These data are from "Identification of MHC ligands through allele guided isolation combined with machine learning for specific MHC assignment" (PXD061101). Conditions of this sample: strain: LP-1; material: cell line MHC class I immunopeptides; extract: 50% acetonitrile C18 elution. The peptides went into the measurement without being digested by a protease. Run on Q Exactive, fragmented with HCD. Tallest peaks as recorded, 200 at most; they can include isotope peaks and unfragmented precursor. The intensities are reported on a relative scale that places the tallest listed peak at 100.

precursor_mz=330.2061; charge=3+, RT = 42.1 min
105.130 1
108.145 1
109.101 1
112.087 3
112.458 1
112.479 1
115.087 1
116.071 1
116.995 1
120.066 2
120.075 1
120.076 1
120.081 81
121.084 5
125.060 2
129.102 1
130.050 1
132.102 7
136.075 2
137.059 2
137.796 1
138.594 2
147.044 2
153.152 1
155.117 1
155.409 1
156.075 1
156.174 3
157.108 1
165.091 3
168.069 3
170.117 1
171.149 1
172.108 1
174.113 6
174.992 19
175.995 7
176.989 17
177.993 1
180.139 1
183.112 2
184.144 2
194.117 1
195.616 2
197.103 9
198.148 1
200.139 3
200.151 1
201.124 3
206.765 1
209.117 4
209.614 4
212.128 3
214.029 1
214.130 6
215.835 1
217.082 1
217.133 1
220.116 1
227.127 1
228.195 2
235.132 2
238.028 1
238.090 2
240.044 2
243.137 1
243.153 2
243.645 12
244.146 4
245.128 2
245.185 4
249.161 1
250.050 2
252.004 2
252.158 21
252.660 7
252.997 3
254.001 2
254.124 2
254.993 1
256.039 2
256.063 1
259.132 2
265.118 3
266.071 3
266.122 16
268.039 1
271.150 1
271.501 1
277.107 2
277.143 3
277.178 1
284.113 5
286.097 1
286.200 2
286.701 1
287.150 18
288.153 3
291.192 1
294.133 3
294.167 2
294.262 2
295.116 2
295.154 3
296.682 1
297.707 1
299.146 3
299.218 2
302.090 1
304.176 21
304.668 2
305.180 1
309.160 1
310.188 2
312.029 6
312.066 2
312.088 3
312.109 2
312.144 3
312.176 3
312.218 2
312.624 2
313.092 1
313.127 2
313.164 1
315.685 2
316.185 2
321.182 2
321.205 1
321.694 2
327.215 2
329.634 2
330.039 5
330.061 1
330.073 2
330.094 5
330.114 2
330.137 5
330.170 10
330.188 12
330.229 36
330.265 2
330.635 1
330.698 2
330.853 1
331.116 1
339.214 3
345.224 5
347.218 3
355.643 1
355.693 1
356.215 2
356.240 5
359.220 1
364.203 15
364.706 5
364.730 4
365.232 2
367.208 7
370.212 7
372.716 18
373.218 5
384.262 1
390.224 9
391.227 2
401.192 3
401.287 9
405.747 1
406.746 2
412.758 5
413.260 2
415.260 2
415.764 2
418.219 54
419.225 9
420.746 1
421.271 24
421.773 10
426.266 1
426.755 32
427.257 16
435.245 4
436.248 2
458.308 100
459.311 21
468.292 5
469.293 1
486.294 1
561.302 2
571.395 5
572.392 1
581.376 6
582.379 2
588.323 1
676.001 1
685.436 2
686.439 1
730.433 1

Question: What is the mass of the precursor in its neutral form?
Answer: From (m/z − 1.00728) × 3 we get 987.596 Da.

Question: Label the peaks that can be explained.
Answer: y1 = 132.102 | y2 = 245.185 | y3 = 401.287 | y4 = 458.308 | y5 = 571.395 | y5++ = 286.200 | y6 = 685.436 | y7++ = 421.271 | b2 = 304.176 | b3 = 418.219 | b3++ = 209.614 | b5 = 588.323 | b6++ = 372.716 | y3-NH3 = 384.262 | y7-NH3++ = 412.758 | b2-NH3 = 287.150 | b3-NH3 = 401.192 | b6-NH3++ = 364.203 | b7-NH3++ = 420.746 | a3 = 390.224 | int. GR = 214.130 | int. RN = 271.150 | int. IGR = 327.215 | imm R-NH3 = 112.087 | imm F = 120.081 | imm F M+1 = 121.084 | b2-NH3 M+1 = 288.153 | b2 M+1 = 305.180 | b6-NH3++ M+1 = 364.706 | b6++ M+1 = 373.218 | a3 M+1 = 391.227 | y7-NH3++ M+1 = 413.260 | b3 M+1 = 419.225 | y7++ M+1 = 421.773 | y4 M+1 = 459.311 | y6 M+1 = 686.439

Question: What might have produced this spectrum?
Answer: FRNIGRIL (almost certain)